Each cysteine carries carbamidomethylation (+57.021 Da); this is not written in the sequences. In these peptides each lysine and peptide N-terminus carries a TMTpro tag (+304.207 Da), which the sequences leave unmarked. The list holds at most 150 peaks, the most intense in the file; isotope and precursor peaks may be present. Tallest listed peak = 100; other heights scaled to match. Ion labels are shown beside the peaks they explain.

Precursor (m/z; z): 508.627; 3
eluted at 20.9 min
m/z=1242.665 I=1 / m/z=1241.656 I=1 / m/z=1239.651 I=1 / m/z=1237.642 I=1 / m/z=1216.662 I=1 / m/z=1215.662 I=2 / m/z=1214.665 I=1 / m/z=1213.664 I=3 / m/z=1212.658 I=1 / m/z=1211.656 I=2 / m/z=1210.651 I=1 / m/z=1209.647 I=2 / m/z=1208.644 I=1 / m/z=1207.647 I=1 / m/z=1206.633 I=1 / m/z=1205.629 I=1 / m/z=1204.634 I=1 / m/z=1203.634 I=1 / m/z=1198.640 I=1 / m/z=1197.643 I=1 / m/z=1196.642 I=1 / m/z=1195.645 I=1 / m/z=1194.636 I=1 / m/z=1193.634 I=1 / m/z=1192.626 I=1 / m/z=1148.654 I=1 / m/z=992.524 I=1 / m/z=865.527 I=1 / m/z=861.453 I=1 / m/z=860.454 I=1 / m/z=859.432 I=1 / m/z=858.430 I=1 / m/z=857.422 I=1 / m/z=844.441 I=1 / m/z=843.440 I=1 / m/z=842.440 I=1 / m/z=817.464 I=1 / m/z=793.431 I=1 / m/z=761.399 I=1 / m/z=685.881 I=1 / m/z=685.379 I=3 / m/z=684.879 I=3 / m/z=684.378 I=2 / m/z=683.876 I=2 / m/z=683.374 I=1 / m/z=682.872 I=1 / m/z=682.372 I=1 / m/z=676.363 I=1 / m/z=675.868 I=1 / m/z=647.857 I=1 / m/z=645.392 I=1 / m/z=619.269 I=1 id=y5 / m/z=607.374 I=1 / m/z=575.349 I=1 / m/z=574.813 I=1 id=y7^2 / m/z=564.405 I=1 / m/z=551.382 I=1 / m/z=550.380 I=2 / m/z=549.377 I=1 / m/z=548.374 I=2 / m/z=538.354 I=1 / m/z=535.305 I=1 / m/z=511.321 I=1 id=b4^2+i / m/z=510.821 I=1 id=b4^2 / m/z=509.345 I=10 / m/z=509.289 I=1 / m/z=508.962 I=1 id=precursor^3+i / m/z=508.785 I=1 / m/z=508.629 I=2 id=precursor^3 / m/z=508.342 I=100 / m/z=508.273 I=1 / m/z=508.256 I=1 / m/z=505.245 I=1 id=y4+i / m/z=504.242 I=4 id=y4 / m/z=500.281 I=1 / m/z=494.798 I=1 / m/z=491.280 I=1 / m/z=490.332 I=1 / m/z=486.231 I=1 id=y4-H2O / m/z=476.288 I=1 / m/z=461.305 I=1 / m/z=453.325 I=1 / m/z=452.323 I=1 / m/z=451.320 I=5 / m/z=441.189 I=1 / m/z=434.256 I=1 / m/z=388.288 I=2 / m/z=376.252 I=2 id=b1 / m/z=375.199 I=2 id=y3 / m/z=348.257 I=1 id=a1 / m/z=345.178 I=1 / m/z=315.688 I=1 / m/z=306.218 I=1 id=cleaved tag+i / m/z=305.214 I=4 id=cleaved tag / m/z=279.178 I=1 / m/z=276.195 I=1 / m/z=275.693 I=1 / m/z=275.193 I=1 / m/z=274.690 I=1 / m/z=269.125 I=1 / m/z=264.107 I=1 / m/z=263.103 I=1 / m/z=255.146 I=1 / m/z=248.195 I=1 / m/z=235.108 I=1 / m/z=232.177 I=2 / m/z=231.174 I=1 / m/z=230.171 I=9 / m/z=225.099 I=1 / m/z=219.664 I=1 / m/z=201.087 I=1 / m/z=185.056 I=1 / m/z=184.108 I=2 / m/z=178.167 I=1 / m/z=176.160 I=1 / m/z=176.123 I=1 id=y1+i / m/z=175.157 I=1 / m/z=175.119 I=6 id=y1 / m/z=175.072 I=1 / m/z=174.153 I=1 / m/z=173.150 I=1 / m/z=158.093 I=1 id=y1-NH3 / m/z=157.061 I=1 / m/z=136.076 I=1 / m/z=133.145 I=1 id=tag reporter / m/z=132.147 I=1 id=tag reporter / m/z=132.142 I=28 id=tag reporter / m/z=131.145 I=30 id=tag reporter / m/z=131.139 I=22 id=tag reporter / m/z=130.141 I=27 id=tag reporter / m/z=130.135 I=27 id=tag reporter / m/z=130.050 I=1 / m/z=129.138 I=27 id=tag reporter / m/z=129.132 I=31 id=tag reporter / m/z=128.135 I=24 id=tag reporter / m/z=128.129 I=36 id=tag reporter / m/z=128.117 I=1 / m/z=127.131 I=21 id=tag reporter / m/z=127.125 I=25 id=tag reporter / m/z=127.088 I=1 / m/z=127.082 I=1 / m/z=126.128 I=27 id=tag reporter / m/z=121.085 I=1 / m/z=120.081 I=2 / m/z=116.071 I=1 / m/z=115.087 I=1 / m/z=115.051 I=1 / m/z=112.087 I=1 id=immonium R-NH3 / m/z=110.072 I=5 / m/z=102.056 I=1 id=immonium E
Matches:
1. APKDEAER, 98%
PTMs: only the fixed ones
Calculated monoisotopic mass: 1522.8601 Da
Backbone bonds with an ion: 5 of 7
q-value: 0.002

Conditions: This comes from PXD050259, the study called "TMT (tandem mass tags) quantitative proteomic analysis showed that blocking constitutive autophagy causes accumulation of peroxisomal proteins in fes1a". The material is from Arabidopsis thaliana. Conditions of this sample: material: seedlings; medium: MS solid medium. Protein digestion was performed with trypsin. MS2 spectra: HCD, acquired on Q Exactive HF.